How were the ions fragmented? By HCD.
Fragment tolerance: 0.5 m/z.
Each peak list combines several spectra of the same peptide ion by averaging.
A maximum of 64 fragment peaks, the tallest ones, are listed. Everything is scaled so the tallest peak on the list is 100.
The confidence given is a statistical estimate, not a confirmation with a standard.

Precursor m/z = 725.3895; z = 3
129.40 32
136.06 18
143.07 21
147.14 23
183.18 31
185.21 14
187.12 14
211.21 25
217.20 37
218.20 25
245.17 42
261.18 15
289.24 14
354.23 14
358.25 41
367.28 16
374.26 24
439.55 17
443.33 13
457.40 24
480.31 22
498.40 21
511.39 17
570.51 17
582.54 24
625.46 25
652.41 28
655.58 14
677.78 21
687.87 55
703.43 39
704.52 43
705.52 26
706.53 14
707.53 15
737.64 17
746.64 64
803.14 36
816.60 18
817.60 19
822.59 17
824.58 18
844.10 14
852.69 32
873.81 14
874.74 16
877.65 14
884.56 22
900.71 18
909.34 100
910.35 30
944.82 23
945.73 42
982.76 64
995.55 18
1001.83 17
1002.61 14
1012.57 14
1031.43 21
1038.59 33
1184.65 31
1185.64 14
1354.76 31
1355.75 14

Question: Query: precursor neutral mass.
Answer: 2173.147 Da, obtained as 3 × (m/z − 1.00728).

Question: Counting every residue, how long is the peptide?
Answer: 20 residues.

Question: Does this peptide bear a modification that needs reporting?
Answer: Yes, it is modified: carbamidomethylation on C13.

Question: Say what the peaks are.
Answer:
- 147.14: y1 +K
- 218.20: y2 +A
- 374.26: y4 +GV
- 511.39: y5 +H
- 625.46: y6 +N
- 884.56: y8 +C[Carbamidomethyl]V
- 1012.57: y9 +Q
- 1184.65: y11 +GD
- 1354.76: y13 +GI
- 677.78: y13(2+)
- 746.64: y14(2+) +H
- 803.14: y15(2+) +L
- 852.69: y16(2+) +V
- 909.34: y17(2+) +I
- 982.76: y18(2+) +F
- 1031.43: y19(2+) +P
- 687.87: y19(3+)
- 211.21: b2 +LP
- 358.25: b3 +F
- 570.51: b5 +IV
- 877.65: b8 +LHG
- 439.55: b8(2+)
- 707.53: y7-17
- 995.55: y9-17
- 737.64: y14-18(2+)
- 183.18: a2
- 655.58: y18(3+) or a6
- 1185.64: y11 iso1
- 1355.75: y13 iso1

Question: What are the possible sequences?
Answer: LPFIVLHGIGDQC[Carbamidomethyl]VNHGVAK (99%)

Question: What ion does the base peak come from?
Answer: The peak at m/z 909.34 is y17(2+): the last 17 residues (IVLHGIGDQCVNHGVAK), charge 2+.